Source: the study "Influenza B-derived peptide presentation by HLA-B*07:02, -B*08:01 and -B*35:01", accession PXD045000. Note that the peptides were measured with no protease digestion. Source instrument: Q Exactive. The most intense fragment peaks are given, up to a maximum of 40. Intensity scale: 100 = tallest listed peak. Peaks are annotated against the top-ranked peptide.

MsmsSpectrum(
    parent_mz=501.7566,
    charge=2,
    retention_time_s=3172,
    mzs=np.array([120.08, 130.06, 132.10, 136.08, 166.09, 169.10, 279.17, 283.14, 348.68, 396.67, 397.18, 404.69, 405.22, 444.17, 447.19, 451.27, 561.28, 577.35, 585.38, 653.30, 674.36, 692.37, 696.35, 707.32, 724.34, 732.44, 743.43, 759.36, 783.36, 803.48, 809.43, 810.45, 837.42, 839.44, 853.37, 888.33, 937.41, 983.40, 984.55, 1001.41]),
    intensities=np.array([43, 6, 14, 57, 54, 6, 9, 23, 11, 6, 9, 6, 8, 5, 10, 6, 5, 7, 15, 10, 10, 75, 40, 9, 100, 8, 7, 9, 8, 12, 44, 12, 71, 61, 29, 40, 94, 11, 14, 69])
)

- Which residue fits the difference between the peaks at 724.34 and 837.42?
  For a gap of 113.08, the match is leucine or isoleucine (L/I), with residue mass 113.08.

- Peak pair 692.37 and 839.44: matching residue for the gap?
  Gap: 147.07 | Match: phenylalanine (F) | Residue mass: 147.07

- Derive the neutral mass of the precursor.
  It comes to 1001.499 Da, via (m/z − 1.00728) × 2.

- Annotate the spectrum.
  136.08 imm(Y), 166.09 y1, 279.17 y2, 283.14 a2, 577.35 y5, 653.30 b5, 674.36 y6-H2O, 692.37 y6, 696.35 a6, 707.32 b6-NH3, 724.34 b6, 809.43 a7, 837.42 b7, 839.44 y7

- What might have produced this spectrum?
  YFDRAALF
Certainty: 99%

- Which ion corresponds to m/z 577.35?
  The signal at m/z 577.35 is annotated y5: the last 5 residues (RAALF), charge 1+.

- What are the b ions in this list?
  b5, b6 and b7.